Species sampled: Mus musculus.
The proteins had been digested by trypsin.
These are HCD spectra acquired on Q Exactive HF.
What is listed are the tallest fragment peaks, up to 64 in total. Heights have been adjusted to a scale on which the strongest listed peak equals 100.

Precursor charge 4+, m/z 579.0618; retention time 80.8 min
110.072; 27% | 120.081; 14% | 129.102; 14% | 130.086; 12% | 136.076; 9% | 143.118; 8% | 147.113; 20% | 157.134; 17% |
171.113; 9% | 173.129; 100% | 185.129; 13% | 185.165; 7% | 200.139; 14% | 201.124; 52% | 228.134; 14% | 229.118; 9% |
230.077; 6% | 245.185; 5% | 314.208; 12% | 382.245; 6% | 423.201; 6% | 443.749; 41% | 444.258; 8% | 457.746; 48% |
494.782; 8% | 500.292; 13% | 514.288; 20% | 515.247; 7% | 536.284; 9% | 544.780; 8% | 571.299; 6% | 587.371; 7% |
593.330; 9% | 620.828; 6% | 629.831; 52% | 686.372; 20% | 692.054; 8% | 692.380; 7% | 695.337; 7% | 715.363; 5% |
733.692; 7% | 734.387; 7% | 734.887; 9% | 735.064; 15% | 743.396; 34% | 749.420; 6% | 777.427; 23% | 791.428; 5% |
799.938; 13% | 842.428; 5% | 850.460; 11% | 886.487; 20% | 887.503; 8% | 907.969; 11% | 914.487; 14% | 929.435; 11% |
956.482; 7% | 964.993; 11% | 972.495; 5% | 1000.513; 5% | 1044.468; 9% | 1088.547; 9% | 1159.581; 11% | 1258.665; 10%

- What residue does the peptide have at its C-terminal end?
  Lysine, written K.

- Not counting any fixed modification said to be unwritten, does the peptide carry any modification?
  Nope.

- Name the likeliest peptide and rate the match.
  SLLANDTLNIVASDHRPFTTK
Conf.: 0.99

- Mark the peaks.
  147.113 [y1]; 593.330 [y5]; 886.487 [y7]; 443.749 [y7^2+]; 1088.547 [y9]; 544.780 [y9^2+]; 1159.581 [y10]; 1258.665 [y11]; 629.831 [y11^2+]; 686.372 [y12^2+]; 743.396 [y13^2+]; 799.938 [y14^2+]; 850.460 [y15^2+]; 907.969 [y16^2+]; 964.993 [y17^2+]; 1000.513 [y18^2+]; 201.124 [b2]; 314.208 [b3]; 715.363 [b7]; 129.102 [y1-H2O]; 130.086 [y1-NH3]; 620.828 [y11-H2O^2+]; 734.387 [y13-H2O^2+]; 734.887 [y13-NH3^2+]; 791.428 [y14-NH3^2+]; 956.482 [y17-NH3^2+]; 173.129 [a2]; 143.118 [int. VA-CO]; 157.134 [int. LA-CO]; 171.113 [int. VA]; 185.129 [int. LA]; 200.139 [int. LN-CO]; 228.134 [int. LN]; 230.077 [int. ND]; 110.072 [immonium H]; 120.081 [immonium F]

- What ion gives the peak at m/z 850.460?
  The peak at m/z 850.460 belongs to y15^2+, i.e. the last 15 residues (TLNIVASDHRPFTTK), charge 2+.

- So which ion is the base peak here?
  The identity of the m/z 173.129 peak is a2: the first 2 residues (SL), charge 1+, minus CO.